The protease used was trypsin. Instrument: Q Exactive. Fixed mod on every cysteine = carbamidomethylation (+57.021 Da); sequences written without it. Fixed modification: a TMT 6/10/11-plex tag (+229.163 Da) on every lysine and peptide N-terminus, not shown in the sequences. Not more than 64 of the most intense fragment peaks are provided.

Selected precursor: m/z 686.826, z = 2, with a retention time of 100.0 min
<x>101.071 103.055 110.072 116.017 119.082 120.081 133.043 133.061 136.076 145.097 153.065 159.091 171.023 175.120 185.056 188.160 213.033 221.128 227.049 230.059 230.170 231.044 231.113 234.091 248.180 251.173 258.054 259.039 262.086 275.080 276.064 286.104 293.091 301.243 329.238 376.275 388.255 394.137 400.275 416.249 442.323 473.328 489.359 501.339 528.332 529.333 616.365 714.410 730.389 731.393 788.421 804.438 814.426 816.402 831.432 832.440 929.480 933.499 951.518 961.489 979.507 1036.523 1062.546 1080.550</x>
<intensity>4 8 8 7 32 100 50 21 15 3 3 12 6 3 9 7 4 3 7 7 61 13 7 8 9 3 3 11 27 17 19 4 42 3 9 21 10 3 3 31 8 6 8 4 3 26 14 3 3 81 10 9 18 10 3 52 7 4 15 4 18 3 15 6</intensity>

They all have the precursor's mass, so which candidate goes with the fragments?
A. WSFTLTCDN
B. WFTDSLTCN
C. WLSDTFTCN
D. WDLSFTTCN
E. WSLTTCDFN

Select C (WLSDTFTCN). Matched ions (b and y): 2 for A, 6 for B, 10 for C, 7 for D and 3 for E.

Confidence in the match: near certain, 99%
Peaks accounted for: 120.081 immonium F, 133.043 immonium C(cam), 133.061 y1, 159.091 immonium W, 230.170 tag ion, 234.091 internal TC-CO, 262.086 internal TC, 275.080 y2-H2O, 276.064 y2-NH3, 293.091 y2, 388.255 a1, 394.137 y3, 416.249 b1, 501.339 a2, 529.333 b2, 616.365 b3, 731.393 b4, 814.426 b5-H2O, 832.440 b5, 951.518 a6, 961.489 b6-H2O, 979.507 b6, 1062.546 b7-H2O, 1080.550 b7